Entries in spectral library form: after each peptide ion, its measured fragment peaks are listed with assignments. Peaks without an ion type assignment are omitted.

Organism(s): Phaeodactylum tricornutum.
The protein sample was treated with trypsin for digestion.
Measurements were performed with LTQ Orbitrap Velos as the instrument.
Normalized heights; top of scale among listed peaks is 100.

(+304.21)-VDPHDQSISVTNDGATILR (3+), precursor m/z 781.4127
-----
110.07,6 = immonium H
175.12,6 = y1
235.12,12 = int. PH
305.21,7 = whole tag
350.14,8 = int. DPH
404.28,10 = b1
434.73,12 = b5(2+)
498.76,11 = b6(2+)
519.30,100 = b2
533.27,15 = b7-H2O(2+)
542.27,16 = b7(2+)
565.24,7 = int. PHDQS
589.81,7 = b8-H2O(2+)
630.39,19 = y6
633.32,13 = b9-H2O(2+)
859.46,10 = y8
863.94,7 = y16(2+)
912.47,22 = y17(2+)
960.51,25 = y9
1059.58,11 = y10
1146.61,34 = y11
1259.70,8 = y12
1346.73,9 = y13
1589.81,7 = y15
-----
Confidence in the match: high

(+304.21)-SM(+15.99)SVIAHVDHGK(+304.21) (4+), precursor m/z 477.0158
-----
110.07,14 = immonium H
305.21,10 = whole tag
322.19,10 = int. IAH
323.20,8 = y3(2+)
332.85,7 = y6(3+)
356.53,8 = y7(3+)
392.24,15 = b1
394.23,10 = y8(3+)
430.25,11 = y5(2+)
451.31,8 = y1
461.02,19 = precursor-CH4SO(4+)
461.27,14 = precursor-CH4SO(4+)+i
498.78,40 = y6(2+)
508.34,20 = y2
534.30,68 = y7(2+)
539.28,18 = b2
590.84,100 = y8(2+)
608.30,15 = b3-H2O
626.31,32 = b3
630.83,6 = b9(2+)
640.37,9 = y9(2+)
645.40,11 = y3
683.89,21 = y10(2+)
725.38,15 = b4
760.42,16 = y4
859.49,9 = y5
-----
Confidence in the match: high

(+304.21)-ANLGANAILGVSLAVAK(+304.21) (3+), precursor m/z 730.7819
-----
357.21,8 = int. LGVS
451.32,59 = y1
522.35,82 = y2
603.37,8 = b3
621.42,62 = y3
660.39,12 = b4
692.46,73 = y4
805.54,18 = y5
845.48,19 = b6
892.57,36 = y6
916.51,100 = b7
1029.60,71 = b8
1048.67,16 = y8
1142.68,19 = b9
1161.74,7 = y9
1199.70,26 = b10
1367.78,8 = b12-H2O
-----
Confidence in the match: high

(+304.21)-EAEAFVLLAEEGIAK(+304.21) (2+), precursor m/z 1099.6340
-----
201.09,7 = int. AE
305.21,17 = whole tag
406.26,7 = a1
434.25,75 = b1
451.32,34 = y1
477.29,12 = a2
505.29,37 = b2
522.35,31 = y2
606.34,16 = a3
634.33,73 = b3
677.37,8 = a4
692.47,12 = y4
705.37,78 = b4
821.50,9 = y5
824.44,19 = a5
852.44,100 = b5
923.51,10 = a6
951.51,76 = b6
1021.58,9 = y7
1064.59,48 = b7
1177.66,17 = b8
-----
Confidence in the match: high

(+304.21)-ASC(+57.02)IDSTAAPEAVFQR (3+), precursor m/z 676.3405
-----
175.12,16 = y1
199.11,7 = int. PE-CO
227.10,10 = int. PE
298.14,12 = int. APE
376.25,16 = b1
423.73,31 = y7(2+)
450.25,9 = y3
463.28,9 = b2
549.31,9 = y4
620.35,24 = y5
623.31,32 = b3
736.39,13 = b4
749.39,14 = y6
846.45,100 = y7
851.42,22 = b5
917.48,23 = y8
920.44,7 = b6-H2O
938.45,7 = b6
988.52,16 = y9
1021.49,14 = b7-H2O
1039.50,5 = b7
1110.54,9 = b8
1181.57,8 = b9
1291.62,5 = y12
-----
Confidence in the match: high